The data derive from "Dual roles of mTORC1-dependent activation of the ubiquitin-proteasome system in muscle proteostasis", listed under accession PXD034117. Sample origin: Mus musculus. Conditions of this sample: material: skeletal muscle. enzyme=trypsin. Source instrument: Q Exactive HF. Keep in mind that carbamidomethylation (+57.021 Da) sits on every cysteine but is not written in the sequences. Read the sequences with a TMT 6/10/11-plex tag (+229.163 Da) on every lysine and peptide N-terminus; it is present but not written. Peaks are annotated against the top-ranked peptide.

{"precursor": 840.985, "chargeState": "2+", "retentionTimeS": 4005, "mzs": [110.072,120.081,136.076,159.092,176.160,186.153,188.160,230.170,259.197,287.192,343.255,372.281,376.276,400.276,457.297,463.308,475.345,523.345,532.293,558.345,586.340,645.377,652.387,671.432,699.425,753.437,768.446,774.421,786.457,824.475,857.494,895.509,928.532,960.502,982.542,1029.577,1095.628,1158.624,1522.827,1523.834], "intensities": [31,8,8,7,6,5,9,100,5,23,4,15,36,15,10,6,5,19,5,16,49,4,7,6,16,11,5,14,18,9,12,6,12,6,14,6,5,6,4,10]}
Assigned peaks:
376.276 y1
523.345 y2
652.387 y3
753.437 y4
824.475 y5
895.509 y6
982.542 y7
1095.628 y8
287.192 b1
400.276 b2
457.297 b3
586.340 b4
699.425 b5
786.457 b6
857.494 b7
928.532 b8
1029.577 b9
1158.624 b10
768.446 b6-H2O
259.197 a1
372.281 a2
558.345 a4
671.432 a5
120.081 immonium F
230.170 cleaved tag
ID: GLGEISAATEFK (0.99)
PTMs: only the fixed ones
Formula: C70[13C]8H127N15[15N]2O23
Calculated monoisotopic mass: 1679.9500 Da
Cleavages seen: 11 of 11
Precursor neutral mass: 1679.955 Da
Order not shown by the fragments: none